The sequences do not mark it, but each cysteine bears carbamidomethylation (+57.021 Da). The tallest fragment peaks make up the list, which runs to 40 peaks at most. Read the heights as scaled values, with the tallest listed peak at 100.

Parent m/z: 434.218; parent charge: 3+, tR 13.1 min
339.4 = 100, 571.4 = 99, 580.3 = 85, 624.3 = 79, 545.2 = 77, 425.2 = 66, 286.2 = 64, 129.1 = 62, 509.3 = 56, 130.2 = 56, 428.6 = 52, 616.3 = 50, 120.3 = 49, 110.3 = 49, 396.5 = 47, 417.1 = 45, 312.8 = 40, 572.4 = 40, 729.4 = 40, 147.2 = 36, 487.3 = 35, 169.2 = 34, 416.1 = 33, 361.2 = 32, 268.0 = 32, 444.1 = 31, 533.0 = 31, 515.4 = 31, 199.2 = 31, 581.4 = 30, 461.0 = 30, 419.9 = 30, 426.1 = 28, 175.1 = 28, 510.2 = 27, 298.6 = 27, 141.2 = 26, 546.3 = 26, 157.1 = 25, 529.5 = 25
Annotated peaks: 110.3 [Imm-H] | 120.3 [Imm-F] | 129.1 [y1-H2O] | 147.2 [y1] | 312.8 [b5++] | 339.4 [y7++] | 361.2 [b6++] | 425.2 [b8++] | 428.6 [prec-H2O+++] | 461.0 [b9++] | 487.3 [b4] | 509.3 [y5] | 580.3 [y6] | 581.4 [y6 isotope] | 624.3 [b5]
Best hit: [Carbamyl]-GTERHPAGAFSK (favoured)
Precursor neutral mass: 1299.632 Da

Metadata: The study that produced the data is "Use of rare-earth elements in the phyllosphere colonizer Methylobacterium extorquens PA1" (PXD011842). Source organism: Methylorubrum extorquens PA1. The sample: strain: PA1; material: bacterial cells. Proteins were cut into peptides with trypsin. Spectra were acquired by HCD fragmentation; the instrument was Orbitrap Fusion. Expect fragment mass errors of up to 0.5 m/z.